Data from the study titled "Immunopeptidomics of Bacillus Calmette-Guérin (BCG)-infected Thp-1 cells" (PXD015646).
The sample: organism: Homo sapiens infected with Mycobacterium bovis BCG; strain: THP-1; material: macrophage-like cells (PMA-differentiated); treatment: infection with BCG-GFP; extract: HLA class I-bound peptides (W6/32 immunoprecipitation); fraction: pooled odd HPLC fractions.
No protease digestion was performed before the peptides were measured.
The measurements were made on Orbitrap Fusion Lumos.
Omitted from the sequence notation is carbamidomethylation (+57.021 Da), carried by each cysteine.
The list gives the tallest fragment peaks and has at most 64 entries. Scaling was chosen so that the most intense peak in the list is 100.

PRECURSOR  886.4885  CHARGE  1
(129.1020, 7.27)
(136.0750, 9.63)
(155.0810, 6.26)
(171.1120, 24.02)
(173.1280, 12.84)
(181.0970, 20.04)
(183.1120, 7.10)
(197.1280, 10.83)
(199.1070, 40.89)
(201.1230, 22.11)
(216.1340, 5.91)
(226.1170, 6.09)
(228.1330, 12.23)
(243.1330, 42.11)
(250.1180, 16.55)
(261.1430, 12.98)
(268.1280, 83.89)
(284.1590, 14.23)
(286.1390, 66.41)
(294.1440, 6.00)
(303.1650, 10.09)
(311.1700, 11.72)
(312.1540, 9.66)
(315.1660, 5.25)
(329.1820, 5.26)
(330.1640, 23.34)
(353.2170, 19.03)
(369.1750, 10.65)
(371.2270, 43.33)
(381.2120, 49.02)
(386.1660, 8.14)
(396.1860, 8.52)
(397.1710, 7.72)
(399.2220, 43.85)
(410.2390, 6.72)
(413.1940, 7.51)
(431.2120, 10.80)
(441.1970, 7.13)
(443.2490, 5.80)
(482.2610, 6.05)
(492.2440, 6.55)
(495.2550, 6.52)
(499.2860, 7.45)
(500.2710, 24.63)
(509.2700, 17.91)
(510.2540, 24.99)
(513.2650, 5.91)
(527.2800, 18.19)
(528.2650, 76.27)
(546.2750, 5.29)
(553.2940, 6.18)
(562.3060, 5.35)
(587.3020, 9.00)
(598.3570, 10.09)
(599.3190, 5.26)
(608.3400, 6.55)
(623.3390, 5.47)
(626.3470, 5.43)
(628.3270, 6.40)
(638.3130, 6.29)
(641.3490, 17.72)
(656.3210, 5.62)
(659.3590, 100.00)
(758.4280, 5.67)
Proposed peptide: GAVPTSLEL
ID confidence: 0.99
Modified residues: none | Elemental formula: C39H67N9O14 | Error: +0.5 ppm | Intensity explained: 21% | Measured neutral mass: 885.481 Da
Labelled peaks: b3 (228.1330); y2-H2O (243.1330); y2 (261.1430); y4-H2O (443.2490); b6-H2O (495.2550); b6 (513.2650); y5 (562.3060); a7 (598.3570); b7-H2O (608.3400); b7 (626.3470); y6-H2O (641.3490); y6 (659.3590); y7 (758.4280)